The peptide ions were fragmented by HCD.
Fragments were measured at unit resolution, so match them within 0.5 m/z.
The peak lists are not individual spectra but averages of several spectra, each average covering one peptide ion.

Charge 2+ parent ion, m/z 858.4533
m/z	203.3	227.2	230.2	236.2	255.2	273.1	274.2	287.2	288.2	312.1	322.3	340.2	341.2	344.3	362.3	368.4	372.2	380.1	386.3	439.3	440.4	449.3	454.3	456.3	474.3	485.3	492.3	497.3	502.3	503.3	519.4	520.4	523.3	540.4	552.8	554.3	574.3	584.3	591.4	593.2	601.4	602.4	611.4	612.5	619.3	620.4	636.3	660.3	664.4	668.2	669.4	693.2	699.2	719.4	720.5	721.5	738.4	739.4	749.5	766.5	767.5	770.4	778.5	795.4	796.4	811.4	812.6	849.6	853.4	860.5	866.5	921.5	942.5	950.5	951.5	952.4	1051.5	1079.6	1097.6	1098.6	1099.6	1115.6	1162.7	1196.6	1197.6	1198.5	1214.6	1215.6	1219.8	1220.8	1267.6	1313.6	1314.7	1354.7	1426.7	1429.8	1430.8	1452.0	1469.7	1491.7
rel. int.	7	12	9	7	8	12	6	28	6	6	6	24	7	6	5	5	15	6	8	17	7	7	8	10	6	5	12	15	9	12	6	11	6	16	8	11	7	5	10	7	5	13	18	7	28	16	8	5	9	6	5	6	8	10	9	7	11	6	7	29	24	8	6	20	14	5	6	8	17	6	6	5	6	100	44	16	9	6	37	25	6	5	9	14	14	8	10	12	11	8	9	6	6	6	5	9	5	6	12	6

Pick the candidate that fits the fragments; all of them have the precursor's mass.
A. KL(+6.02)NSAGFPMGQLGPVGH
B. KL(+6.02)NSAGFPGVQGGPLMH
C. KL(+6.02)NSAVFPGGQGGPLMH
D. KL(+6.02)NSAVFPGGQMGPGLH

(C)
How many b and y ions match? 8 for A, 15 for B, 20 for C and 14 for D.

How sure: 99%
Peak annotations: 950.5: y10, 951.5: y10 isotope, 1097.6: y11, 766.5: b7, 287.2: y2, 619.3: b6, 1098.6: y11 isotope, 611.4: y6, 853.4: y9, 497.3: y4, 1196.6: y12, 796.4: y8, 602.4: b6-NH3, 503.3: b5-NH3, 492.3: a5, 520.4: b5, 738.4: a7, 1219.8: b13, 554.3: y5, 591.4: a6, 1267.6: y13, 1429.8: b15, 502.3: b5-H2O, 1162.7: b12, 230.2: b2-H2O, 1220.8: b13 isotope, 849.6: p-H2O++, 612.5: y6 isotope, 449.3: b4, 749.5: b7-NH3, 1079.6: y11-H2O, 739.4: y7, 344.3: b3-H2O, 1354.7: y14, 601.4: b6-H2O, 1430.8: b15 isotope, 362.3: b3